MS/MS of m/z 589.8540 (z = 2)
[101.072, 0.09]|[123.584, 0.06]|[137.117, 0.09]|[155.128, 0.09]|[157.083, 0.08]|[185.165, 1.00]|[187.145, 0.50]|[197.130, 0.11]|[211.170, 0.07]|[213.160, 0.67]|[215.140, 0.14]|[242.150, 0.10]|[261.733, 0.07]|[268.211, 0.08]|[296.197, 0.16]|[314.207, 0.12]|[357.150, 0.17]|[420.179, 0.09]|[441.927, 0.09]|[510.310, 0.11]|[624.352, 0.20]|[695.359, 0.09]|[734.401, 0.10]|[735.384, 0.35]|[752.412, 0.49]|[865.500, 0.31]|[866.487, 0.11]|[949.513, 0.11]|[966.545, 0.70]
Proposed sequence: VLTLQNNQLK(+8.01) - near certain
Formula: C45[13C]6H91N13[15N]2O16; Precursor mass error: +2.1 ppm; Matched intensity: 88%; Bonds covered: 7 of 9; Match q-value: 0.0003; Protein: Leucine-rich repeat-containing G-protein coupled receptor 4 (LGR4, Q9BXB1); Residues: 109-118; Order not fixed by the main ion series: V1-L2, N7-Q8
Ions assigned:
- imm. Q, 101.072
- y(1)-H2O, 137.117
- y(1), 155.128
- a(2), 185.165
- internal LT-CO, 187.145
- internal LT-H2O, 197.130
- b(2), 213.160
- internal LT, 215.140
- internal LQ, 242.150
- y(2), 268.211
- b(3)-H2O, 296.197
- b(3), 314.207
- internal QNN, 357.150
- y(4), 510.310
- y(5), 624.352
- y(6)-NH3, 735.384
- y(6), 752.412
- y(7), 865.500
- y(8)-NH3, 949.513
- y(8), 966.545

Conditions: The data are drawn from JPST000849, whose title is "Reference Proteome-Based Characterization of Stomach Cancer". Sample source (organism): Homo sapiens. Conditions of this sample: strain: MKN-74; material: cells; health: stomach cancer; fraction: fraction 7. Enzyme: trypsin. Note that the data were acquired on Q Exactive with HCD fragmentation.